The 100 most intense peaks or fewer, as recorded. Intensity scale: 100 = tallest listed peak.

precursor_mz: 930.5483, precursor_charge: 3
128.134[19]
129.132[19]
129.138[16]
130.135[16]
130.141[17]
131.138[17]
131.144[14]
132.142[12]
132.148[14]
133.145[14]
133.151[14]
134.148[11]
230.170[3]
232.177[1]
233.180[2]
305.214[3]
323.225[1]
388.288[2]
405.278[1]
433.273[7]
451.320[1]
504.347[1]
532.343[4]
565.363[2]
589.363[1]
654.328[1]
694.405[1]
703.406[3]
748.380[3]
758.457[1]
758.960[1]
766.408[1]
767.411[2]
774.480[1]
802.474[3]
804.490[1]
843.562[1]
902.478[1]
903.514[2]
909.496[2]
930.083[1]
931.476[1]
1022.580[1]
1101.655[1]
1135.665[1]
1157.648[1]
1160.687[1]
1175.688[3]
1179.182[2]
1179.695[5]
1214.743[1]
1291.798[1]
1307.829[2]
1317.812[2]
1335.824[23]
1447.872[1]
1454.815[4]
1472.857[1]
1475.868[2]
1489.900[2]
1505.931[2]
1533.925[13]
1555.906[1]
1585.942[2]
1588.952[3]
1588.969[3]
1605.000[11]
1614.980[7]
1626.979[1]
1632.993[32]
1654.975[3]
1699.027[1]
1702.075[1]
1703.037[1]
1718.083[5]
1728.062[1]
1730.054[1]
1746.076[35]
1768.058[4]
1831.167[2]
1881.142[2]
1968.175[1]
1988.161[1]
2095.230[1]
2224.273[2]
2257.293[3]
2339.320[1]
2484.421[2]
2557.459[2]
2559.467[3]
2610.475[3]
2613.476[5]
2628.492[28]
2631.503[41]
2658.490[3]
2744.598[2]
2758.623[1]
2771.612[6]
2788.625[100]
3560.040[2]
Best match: unassigned
Neutral mass: 2788.623 Da

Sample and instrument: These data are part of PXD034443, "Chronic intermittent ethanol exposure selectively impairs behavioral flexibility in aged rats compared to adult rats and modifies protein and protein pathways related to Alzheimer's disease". Sampled organism(s): Rattus norvegicus. Sample conditions: material: hippocampus; time: aged (70 weeks old at start); tmt mix: ethanol gavage and water gavage rats; fraction: 12. Digested with trypsin. MS/MS acquired on Q Exactive HF.